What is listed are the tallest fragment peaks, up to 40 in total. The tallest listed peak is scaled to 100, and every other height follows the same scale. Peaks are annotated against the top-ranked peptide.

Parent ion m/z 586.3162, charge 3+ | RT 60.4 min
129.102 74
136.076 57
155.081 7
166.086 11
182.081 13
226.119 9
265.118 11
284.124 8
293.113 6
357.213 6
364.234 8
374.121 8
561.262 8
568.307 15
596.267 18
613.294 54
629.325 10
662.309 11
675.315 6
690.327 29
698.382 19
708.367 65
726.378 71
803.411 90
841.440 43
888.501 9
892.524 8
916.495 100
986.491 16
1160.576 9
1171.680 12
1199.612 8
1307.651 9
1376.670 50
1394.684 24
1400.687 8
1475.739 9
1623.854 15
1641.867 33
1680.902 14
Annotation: 841.44 is y8, 690.33 is b6, 803.41 is b7 +L, 916.50 is b8 +L, 1199.61 is b11 +PGE, 1400.69 is b13 +SN, 1641.87 is b15 +KI, 726.38 is y7-H2O, 1623.85 is b15-H2O, 888.50 is a8, 155.08 is GP internal, 284.12 is PGE internal, 613.29 is PGESNK internal
Leading candidate: KGPMFELLPGESNKIP
Est. probability: 90%
Mods: none | Molecular formula: C80H129N19O23S | Calculated monoisotopic mass: 1755.9229 Da | Share of listed intensity explained: 48% | Cleavages seen: 6 of 15 | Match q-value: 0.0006

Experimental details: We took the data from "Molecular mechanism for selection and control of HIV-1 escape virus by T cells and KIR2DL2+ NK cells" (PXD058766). Species listed for the study: Homo sapiens and Human immunodeficiency virus 1. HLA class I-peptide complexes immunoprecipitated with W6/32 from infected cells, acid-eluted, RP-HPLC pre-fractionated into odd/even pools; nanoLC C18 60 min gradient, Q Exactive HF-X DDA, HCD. Experimental condition: strain: CD4.221-C*12:02; material: B lymphoblastoid cells; treatment: HIV-1 NL4-3 PolV472A infection; genotype: virus Pol V472A mutant; time: 3 days post infection; extract: HLA class I peptides (W6/32 immunoprecipitation); fraction: even fraction pool. Protease: none.